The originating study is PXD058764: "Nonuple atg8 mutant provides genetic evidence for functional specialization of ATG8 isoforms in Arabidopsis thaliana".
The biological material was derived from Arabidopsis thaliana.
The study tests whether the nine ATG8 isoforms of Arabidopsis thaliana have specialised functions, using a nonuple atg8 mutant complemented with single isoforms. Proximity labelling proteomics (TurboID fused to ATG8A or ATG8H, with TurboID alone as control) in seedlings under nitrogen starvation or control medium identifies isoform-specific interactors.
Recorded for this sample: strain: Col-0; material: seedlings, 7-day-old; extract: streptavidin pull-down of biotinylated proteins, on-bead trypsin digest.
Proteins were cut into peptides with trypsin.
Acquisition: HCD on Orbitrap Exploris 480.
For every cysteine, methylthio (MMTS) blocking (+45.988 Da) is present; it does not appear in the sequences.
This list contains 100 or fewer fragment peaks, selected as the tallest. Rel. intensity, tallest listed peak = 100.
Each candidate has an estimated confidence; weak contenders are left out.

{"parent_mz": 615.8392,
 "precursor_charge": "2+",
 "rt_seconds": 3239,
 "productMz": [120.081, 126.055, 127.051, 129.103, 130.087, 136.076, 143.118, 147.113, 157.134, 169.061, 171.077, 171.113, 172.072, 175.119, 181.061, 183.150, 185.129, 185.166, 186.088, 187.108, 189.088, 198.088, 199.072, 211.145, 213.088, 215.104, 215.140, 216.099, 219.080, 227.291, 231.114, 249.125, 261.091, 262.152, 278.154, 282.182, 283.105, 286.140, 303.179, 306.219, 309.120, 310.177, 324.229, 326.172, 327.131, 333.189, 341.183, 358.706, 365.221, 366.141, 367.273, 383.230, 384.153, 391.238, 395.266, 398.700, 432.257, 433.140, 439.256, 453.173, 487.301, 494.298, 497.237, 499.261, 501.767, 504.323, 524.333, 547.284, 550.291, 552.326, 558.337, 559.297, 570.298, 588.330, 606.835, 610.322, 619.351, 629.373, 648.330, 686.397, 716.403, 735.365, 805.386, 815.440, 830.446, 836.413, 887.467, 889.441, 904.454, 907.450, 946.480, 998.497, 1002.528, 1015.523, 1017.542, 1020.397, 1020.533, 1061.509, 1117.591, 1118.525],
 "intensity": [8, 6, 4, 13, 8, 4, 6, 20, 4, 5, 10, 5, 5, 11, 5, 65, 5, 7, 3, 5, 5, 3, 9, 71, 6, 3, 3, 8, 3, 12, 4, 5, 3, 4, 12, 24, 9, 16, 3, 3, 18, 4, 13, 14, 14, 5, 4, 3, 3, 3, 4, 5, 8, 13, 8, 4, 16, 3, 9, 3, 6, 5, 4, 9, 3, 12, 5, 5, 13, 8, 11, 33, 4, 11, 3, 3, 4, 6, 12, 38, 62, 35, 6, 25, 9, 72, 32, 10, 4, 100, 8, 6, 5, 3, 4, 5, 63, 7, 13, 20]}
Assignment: LPLATSTDVASR
ID confidence: almost certain
Mods: none
Precursor error: +1.9 ppm
Cleavages seen: 11 of 11
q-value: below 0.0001
Precursor neutral mass: 1229.664 Da
Order not shown by the fragments: none
Assigned peaks:
175.119: y1
262.152: y2
333.189: y3
432.257: y4
547.284: y5
648.330: y6
735.365: y7
836.413: y8
907.450: y9
1020.533: y10
1117.591: y11
559.297: y11 2+
211.145: b2
324.229: b3
395.266: b4
889.441: y9-H2O
1002.528: y10-H2O
501.767: y10-H2O 2+
550.291: y11-H2O 2+
306.219: b3-H2O
183.150: a2
367.273: a4
606.835: p-H2O 2+
143.118: int(VA-CO)
157.134: int(LA-CO)
171.077: int(TS-H2O)
171.113: int(VA)
185.129: int(LA)
187.108: int(DV-CO)
189.088: int(TS)
215.104: int(DV)
282.182: int(PLA)
286.140: int(DVA)
383.230: int(PLAT)